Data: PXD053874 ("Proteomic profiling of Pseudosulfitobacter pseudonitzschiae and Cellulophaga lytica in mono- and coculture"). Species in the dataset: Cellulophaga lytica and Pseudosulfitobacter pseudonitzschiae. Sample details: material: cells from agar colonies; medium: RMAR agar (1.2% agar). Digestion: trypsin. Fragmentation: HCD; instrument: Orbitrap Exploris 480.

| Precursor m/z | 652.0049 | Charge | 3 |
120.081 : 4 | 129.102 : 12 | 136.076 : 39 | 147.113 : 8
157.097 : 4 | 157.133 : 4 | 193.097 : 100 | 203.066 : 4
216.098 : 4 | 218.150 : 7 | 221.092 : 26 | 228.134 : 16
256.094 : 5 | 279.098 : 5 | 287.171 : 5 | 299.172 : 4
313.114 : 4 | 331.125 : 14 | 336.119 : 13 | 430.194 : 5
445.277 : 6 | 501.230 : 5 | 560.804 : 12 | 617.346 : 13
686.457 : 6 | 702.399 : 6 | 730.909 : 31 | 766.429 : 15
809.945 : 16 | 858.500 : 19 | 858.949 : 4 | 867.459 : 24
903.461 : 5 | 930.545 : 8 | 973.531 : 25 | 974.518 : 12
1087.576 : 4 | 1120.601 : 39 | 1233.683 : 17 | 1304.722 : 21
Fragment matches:
147.113 y1 +K
218.150 y2 +A
445.277 y4 +NL
686.457 y6 +KI
858.500 y8 +GD
973.531 y9 +D
1120.601 y10 +F
560.804 y10²⁺
1233.683 y11 +L
617.346 y11²⁺
1304.722 y12 +A
702.399 y13²⁺ +V
730.909 y14²⁺ +G
766.429 y15²⁺ +A
809.945 y16²⁺ +S
867.459 y17²⁺ +D
221.092 b2 +GY
336.119 b3 +D
129.102 y1-H2O
858.949 y17-NH3²⁺
193.097 a2
157.097 internal GV
203.066 internal DS
216.098 internal SAG
228.134 internal IN
279.098 internal YD
299.172 internal NLA
331.125 internal DSAG
120.081 imm F
136.076 imm Y
Suggested sequence: GYDSAGVALFDGDKINLAK
Confidence: very high, 99%
Other candidates: -
Modified residues: none
Molecular formula: C87H136N22O29
Backbone bonds with an ion: 14 of 18
Protein match: Glutamine--fructose-6-phosphate aminotransferase [isomerizing] (glmS, F0RES2)
Protein positions: 28-46
Neutral mass: 1952.993 Da
Stretches of unproven order: G1-Y2, G12-D13, K14-I15, N16-L17